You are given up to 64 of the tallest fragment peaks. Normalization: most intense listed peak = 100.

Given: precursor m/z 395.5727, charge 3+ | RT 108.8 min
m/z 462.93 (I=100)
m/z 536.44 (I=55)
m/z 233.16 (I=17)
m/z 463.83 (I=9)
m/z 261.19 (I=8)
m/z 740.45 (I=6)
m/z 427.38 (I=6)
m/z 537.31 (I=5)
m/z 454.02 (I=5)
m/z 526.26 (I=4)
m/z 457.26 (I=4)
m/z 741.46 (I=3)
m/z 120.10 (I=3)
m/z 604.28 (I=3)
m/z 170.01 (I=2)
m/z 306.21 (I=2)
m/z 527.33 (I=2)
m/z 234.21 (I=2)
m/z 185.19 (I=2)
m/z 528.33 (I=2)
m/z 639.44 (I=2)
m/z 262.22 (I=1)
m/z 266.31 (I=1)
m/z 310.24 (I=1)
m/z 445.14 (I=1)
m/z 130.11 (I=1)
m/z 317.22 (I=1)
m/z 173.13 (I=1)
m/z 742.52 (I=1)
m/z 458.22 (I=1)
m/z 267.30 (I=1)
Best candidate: LFAITLEIHK (prob. 0.99)
Monoisotopic mass: 1183.6965 Da; Share of listed intensity explained: 80%; Bond coverage: 5 of 9; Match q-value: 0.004; Source protein: Hemolysin (B9G79_15215, A0A1Z3NBG8); Location: 211-220; Measured neutral mass: 1183.696 Da; Residues whose order the peaks leave open: A3-I4, E7-K10
What each peak is:
m/z 462.93 (I=100) y8++
m/z 536.44 (I=55) y9++
m/z 233.16 (I=17) a2
m/z 463.83 (I=9) unknown
m/z 261.19 (I=8) b2
m/z 740.45 (I=6) y6
m/z 427.38 (I=6) unknown
m/z 537.31 (I=5) unknown
m/z 454.02 (I=5) y8-H2O++
m/z 526.26 (I=4) y4
m/z 457.26 (I=4) unknown
m/z 741.46 (I=3) y6 isotope
m/z 120.10 (I=3) imm. F
m/z 604.28 (I=3) unknown
m/z 170.01 (I=2) unknown
m/z 306.21 (I=2) unknown
m/z 527.33 (I=2) unknown
m/z 234.21 (I=2) unknown
m/z 185.19 (I=2) unknown
m/z 528.33 (I=2) unknown
m/z 639.44 (I=2) y5
m/z 262.22 (I=1) unknown
m/z 266.31 (I=1) unknown
m/z 310.24 (I=1) unknown
m/z 445.14 (I=1) unknown
m/z 130.11 (I=1) unknown
m/z 317.22 (I=1) unknown
m/z 173.13 (I=1) unknown
m/z 742.52 (I=1) unknown
m/z 458.22 (I=1) unknown
m/z 267.30 (I=1) unknown

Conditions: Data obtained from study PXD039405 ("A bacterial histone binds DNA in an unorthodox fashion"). The sample: organism: Bdellovibrio bacteriovorus; material: cells; extract: sucrose gradient top fraction (soluble cytosolic proteins); method: LTQ Orbitrap Velos, CID, 120 min stepped gradient. The proteins were cleaved with trypsin. Fragmentation by CID. Fragment masses are of low resolution, good to about 0.5 m/z.